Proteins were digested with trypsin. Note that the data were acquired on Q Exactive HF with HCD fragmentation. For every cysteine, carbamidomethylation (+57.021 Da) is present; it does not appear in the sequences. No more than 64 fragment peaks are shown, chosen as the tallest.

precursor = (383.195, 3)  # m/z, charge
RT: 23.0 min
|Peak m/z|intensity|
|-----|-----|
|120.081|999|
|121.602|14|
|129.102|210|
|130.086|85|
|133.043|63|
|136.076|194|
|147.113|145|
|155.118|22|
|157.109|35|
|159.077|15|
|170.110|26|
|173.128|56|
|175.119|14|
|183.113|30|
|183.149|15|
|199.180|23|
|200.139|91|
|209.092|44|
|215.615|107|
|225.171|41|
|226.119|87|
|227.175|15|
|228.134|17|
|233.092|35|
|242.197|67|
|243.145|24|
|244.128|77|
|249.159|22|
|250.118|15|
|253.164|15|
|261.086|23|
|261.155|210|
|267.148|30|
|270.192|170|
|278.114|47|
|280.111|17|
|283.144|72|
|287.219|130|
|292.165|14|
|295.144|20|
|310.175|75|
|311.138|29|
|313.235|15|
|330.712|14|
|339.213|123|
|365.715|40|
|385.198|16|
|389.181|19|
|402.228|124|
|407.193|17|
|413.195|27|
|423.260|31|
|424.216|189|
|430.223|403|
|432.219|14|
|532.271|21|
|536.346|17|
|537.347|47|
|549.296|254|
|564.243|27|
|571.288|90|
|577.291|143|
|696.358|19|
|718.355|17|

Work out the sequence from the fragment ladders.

The precursor, m/z 383.195 with charge state 3+, has neutral mass 1146.563 Da.

From the C-terminus, the y series, with water plus one proton (19.018) as its origin:
y1 147.113: +128.095 = K
y2 261.155: +114.042 = N
y3 424.216: +163.061 = Y
y4 571.288: +147.072 = F
y5 718.355: +147.067 = F
From the last y ion to the intact peptide (MH+): 429.22 = residues not identified by this step

b ladder, starting at 1.007 for a proton, read from the N-terminus:
b2 270.192: +269.185 = a gap, perhaps L/I + R
b3 430.223: +160.031 = C(+57.02)
b4 577.291: +147.068 = F

Reading, N- to C-terminus: <gap 269.185>CFFYNK (unresolved stretches are given as masses).

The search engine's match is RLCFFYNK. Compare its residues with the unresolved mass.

- RL: calculated 269.185, observed 269.185
Whole peptide: calculated 1146.564 Da, measured 1146.563.

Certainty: 0.99
Fragment matches:
147.113	y1 +K
261.155	y2 +N
424.216	y3 +Y
571.288	y4 +F
718.355	y5 +F
270.192	b2 +RL
430.223	b3 +C
215.615	b3++
577.291	b4 +F
129.102	y1-H2O
130.086	y1-NH3
243.145	y2-H2O
244.128	y2-NH3
407.193	y3-NH3
253.164	b2-NH3
413.195	b3-NH3
242.197	a2
402.228	a3
549.296	a4
250.118	int. YN-CO
267.148	int. FF-CO
278.114	int. YN
283.144	int. FY-CO
295.144	int. FF
311.138	int. FY
120.081	imm. F
133.043	imm. C(cam)
136.076	imm. Y